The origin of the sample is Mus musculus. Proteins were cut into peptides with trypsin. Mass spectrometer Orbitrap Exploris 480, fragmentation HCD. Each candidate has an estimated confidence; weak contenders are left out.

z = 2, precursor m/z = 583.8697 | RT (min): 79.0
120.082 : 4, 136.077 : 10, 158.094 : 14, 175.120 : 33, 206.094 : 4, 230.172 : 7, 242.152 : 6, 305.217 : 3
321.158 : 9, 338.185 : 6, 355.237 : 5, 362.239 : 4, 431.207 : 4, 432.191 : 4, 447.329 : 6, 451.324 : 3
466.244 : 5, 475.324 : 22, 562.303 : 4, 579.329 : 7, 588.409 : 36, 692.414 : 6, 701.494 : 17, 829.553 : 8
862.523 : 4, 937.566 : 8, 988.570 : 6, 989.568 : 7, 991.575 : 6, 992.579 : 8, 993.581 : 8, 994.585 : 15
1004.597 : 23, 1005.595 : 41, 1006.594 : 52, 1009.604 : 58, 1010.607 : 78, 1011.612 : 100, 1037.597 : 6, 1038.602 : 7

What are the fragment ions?
175.12 is y1+ +R, 338.19 is y2+ +Y, 466.24 is y3+ +Q, 579.33 is y4+ +L, 692.41 is y5+ +L, 362.24 is b1+ +(+304.21)-G, 475.32 is b2+ +I, 588.41 is b3+ +L, 701.49 is b4+ +L, 829.55 is b5+ +Q, 158.09 is y1-NH3+, 321.16 is y2-NH3+, 562.30 is y4-NH3+, 447.33 is a2+, 355.24 is LLQ internal, 136.08 is immonium Y, 305.22 is whole tag

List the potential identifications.
(+304.21)-GILLQYR
Conf.: 99%
Runners-up: nothing close

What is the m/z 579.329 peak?
At m/z 579.329 the ion is y4+, which denotes the last 4 residues (LQYR), charge 1+.

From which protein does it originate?
Rho guanine nucleotide exchange factor 10-like protein (Arhgef10l, A2AWP8), residues 1170 to 1176.

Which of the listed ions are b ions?
b1, b2, b3, b4 and b5.

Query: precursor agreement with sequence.
m/z (calc) = 583.8645; error = +9.0 ppm.